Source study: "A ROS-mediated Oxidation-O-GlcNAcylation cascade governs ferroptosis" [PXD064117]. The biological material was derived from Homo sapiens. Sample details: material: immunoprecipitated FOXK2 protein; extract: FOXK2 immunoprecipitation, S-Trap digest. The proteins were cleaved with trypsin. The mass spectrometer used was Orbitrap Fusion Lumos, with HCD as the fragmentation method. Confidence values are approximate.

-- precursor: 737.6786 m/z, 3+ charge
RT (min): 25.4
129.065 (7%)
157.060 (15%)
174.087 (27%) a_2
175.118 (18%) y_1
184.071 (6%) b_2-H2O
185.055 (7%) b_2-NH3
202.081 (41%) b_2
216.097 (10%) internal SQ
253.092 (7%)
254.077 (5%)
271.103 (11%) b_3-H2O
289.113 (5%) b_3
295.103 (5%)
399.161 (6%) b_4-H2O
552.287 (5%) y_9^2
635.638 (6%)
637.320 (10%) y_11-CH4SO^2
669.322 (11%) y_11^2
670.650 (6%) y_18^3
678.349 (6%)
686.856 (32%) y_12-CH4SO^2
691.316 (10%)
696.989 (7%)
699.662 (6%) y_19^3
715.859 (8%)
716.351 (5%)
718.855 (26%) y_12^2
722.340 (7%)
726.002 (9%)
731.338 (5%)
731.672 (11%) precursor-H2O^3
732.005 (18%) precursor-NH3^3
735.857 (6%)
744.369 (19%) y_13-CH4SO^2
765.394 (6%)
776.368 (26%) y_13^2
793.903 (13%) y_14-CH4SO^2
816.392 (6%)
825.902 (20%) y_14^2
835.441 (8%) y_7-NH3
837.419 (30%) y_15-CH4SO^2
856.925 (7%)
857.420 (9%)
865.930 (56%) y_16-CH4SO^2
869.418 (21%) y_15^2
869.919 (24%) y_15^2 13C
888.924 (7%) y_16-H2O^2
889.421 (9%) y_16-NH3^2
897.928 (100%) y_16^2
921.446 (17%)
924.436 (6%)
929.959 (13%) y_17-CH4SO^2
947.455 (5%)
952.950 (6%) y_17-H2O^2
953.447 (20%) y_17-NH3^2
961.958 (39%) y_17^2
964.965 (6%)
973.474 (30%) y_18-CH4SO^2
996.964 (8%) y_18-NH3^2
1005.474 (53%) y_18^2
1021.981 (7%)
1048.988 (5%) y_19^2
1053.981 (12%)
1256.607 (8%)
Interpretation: NSSQGSVDVSM(ox)GH(cam)SSFISRR (confidence 0.70) or something else (confidence 0.30)
Neutral mass: 2210.014 Da